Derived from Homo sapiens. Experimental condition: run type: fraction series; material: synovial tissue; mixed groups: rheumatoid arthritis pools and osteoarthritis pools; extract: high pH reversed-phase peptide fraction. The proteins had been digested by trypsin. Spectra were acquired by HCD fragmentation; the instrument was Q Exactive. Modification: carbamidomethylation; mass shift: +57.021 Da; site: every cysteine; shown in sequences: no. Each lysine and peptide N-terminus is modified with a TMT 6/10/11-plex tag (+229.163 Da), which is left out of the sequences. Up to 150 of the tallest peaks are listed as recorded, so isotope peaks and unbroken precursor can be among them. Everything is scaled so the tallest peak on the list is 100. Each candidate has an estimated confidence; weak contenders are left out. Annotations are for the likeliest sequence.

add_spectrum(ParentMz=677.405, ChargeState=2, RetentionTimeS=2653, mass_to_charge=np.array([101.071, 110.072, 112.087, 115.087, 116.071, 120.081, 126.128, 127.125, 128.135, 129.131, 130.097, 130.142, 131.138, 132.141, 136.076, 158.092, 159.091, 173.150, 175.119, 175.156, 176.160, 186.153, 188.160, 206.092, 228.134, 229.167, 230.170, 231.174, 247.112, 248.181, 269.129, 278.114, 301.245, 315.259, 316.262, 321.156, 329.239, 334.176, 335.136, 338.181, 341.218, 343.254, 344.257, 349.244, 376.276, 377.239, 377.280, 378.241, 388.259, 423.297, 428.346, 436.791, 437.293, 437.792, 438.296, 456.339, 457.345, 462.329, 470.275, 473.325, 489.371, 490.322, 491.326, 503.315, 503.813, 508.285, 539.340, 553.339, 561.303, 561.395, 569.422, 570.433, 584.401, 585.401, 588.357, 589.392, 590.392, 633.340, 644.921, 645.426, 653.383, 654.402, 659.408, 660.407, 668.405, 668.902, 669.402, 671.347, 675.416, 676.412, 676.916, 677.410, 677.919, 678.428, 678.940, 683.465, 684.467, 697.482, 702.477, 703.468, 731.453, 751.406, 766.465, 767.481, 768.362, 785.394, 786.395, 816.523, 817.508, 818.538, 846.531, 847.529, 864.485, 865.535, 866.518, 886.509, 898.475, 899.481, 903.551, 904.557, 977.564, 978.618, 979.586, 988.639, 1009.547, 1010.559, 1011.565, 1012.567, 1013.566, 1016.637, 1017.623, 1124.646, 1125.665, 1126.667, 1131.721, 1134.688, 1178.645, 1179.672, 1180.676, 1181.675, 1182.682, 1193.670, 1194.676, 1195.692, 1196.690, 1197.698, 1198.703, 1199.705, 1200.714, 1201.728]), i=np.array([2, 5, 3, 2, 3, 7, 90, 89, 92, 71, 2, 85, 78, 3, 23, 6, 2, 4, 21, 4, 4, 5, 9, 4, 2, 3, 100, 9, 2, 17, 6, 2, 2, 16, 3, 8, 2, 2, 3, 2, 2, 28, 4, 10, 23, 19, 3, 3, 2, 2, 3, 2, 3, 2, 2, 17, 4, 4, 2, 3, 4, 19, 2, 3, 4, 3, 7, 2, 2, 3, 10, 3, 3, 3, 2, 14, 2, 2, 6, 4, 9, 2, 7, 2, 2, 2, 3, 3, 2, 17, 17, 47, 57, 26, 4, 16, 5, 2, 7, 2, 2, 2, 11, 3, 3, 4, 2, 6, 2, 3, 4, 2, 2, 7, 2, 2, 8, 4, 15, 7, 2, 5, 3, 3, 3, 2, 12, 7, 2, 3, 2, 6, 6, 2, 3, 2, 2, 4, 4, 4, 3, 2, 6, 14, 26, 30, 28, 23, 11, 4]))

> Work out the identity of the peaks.
175.12 = y1, 338.18 = y2, 508.29 = y4, 671.35 = y5, 785.39 = y6, 898.48 = y7, 1011.57 = y8, 343.25 = b1, 456.34 = b2, 569.42 = b3, 683.47 = b4, 846.53 = b5, 903.55 = b6, 1016.64 = b7, 158.09 = y1-NH3, 321.16 = y2-NH3, 768.36 = y6-NH3, 315.26 = a1, 428.35 = a2, 818.54 = a5, 988.64 = a7, 668.41 = prec-H2O 2+, 677.41 = prec 2+, 334.18 = internal YGL, 335.14 = internal NYG, 341.22 = internal LLN, 112.09 = Imm-R-NH3, 136.08 = Imm-Y, 230.17 = cleaved tag, 126.13 = reporter ion, 127.13 = reporter ion, 128.14 = reporter ion, 129.13 = reporter ion, 130.14 = reporter ion, 131.14 = reporter ion, 132.14 = reporter ion M+1, 231.17 = cleaved tag M+1, 316.26 = a1 M+1, 344.26 = b1 M+1, 457.35 = b2 M+1, 668.90 = prec-H2O 2+ M+1, 684.47 = b4 M+1, 786.40 = y6 M+1, 847.53 = b5 M+1, 899.48 = y7 M+1, 904.56 = b6 M+1, 1012.57 = y8 M+1, 1013.57 = y8 M+2

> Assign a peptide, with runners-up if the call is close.
LLLNYGLYR
Confidence in the match: very strong, 99%

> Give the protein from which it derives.
Histone deacetylase 1 (HDAC1, Q13547), residues 41 to 49 (shared; other genes: 1).

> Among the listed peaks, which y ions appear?
y1, y2, y4, y5, y6, y7 and y8.

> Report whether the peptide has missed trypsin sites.
None present.